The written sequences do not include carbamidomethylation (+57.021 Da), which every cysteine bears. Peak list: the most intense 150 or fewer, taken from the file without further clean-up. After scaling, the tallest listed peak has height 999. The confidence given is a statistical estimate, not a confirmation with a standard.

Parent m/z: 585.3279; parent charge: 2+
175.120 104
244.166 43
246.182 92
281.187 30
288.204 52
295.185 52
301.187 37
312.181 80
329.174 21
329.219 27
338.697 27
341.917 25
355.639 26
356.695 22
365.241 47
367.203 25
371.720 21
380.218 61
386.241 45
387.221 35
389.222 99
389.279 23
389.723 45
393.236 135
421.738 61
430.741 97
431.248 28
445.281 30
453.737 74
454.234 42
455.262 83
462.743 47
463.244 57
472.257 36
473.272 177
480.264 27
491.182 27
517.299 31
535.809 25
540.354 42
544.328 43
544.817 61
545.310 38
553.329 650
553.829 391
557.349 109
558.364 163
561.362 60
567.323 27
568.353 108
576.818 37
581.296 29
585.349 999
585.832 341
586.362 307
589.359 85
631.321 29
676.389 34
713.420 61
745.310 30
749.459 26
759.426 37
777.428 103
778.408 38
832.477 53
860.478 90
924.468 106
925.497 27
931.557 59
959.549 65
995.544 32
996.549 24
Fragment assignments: y2 at 246.182; y5 at 581.296; b3 at 393.236; b5 at 589.359; b5²⁺ at 295.185; b6 at 676.389; b6²⁺ at 338.697; b7 at 777.428; b7²⁺ at 389.222; b8 at 924.468; b8²⁺ at 462.743; y3-CH4SO at 329.219; y5-CH4SO at 517.299; y7-CH4SO at 713.420; y9-H2O at 995.544; b7-H2O at 759.426; b7-H2O²⁺ at 380.218; b8-CH4SO at 860.478; b8-H2O²⁺ at 453.737; b9-CH4SO at 959.549; a3 at 365.241; a5 at 561.362; precursor-CH4SO²⁺ at 553.329; precursor-NH3²⁺ at 576.818; b7²⁺+i at 389.723; b8-H2O²⁺+i at 454.234; precursor-CH4SO²⁺+i at 553.829; y9-H2O+i at 996.549
First choice: RVHPVSTM[Oxidation]VK
Confidence: 0.95
Runners-up: none found
Modified residues: oxidation on M8 | Molecular formula: C50H88N16O14S | Intensity explained: 41% | Backbone bonds with an ion: 5 of 9 | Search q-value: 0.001

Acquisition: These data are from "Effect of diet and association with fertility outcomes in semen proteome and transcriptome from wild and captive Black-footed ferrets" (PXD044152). Species of origin: Mustela nigripes. Semen pellets lysed in RIPA buffer with protease/phosphatase inhibitors; S-Trap tryptic digestion; C18 nanoLC (60 min) on Orbitrap Exploris 480, data-dependent top-30 HCD acquisition; label-free quantification with MSFragger/IonQuant. Conditions of this sample: material: semen (pooled by diet group); method: C18 nanoLC 60 min, Orbitrap Exploris 480, data-dependent acquisition. The peptides result from digestion with trypsin.